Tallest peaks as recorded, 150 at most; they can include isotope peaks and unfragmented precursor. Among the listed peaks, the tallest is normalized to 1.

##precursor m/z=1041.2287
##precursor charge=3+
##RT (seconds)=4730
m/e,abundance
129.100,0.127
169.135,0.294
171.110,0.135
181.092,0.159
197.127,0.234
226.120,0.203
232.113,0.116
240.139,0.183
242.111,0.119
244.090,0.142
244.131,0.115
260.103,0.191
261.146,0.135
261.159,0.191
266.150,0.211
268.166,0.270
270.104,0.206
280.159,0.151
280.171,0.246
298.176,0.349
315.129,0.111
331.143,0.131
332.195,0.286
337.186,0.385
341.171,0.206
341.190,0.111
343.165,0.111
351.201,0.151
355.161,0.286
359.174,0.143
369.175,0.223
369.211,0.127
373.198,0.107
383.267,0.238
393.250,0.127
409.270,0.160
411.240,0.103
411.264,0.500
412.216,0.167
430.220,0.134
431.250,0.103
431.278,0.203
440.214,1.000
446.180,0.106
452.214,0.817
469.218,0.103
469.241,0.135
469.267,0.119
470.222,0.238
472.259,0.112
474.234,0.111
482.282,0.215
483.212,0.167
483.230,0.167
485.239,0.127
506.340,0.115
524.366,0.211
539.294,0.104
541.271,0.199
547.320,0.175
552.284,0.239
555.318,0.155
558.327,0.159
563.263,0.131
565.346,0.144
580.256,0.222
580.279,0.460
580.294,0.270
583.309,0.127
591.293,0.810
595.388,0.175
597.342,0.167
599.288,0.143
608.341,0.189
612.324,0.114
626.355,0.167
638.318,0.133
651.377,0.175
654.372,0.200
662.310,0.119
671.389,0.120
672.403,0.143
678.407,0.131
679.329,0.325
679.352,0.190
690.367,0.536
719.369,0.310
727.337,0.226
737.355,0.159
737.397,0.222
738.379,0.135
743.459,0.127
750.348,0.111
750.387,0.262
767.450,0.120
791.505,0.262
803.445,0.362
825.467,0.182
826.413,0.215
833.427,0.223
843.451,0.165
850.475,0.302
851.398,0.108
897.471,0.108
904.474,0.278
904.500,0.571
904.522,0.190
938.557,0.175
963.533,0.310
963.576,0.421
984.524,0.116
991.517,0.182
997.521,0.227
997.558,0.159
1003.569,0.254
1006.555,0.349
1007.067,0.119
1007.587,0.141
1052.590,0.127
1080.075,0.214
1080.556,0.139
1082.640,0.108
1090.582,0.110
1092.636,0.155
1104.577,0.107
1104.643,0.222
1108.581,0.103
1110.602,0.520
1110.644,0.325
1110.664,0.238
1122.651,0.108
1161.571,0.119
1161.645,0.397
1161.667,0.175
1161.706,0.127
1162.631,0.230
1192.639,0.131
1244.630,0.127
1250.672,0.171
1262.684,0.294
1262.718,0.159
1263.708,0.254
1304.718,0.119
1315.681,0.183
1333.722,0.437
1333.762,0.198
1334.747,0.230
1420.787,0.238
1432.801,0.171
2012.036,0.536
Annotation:
- y2, 261.16
- y3, 332.20
- y5, 591.29
- y6, 690.37
- y7, 803.45
- y8, 904.50
- y9, 1003.57
- y11, 1161.65
- y12, 1262.68
- y13, 1333.72
- y14, 1432.80
- y20, 2012.04
- y21^2+, 1080.08
- b3, 270.10
- b4, 369.18
- b5, 440.21
- b7, 638.32
- b8, 737.40
- b9, 850.48
- b10, 963.53
- b11, 1110.60
- b13, 1304.72
- y2-NH3, 244.13
- y13-H2O, 1315.68
- y20-H2O^2+, 997.52
- b8-H2O, 719.37
- b11-H2O, 1092.64
- a3, 242.11
- internal PPA, 266.15
- internal PVA, 268.17
- internal PTV, 298.18
- internal C[Carbamidomethyl]VA, 331.14
- internal DQV, 343.17
- internal PAAD, 355.16
- internal PTVL, 411.26
- internal PPAAD, 452.21
- internal IVC[Carbamidomethyl]V, 472.26
- internal PPAADQ, 580.28
Sequences that fit:
1. GDPVAPTVLIFPPAADQVATGTVTIVC[Carbamidomethyl]VANK, probability 99%
Mass error: +3.6 ppm
Bonds covered: 20 of 30
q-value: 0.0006
Residues whose order the peaks leave open: G1-P3, P6-T7, A14-Q17, G21-T22, C27-V28, N30-K31

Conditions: Digestion: trypsin.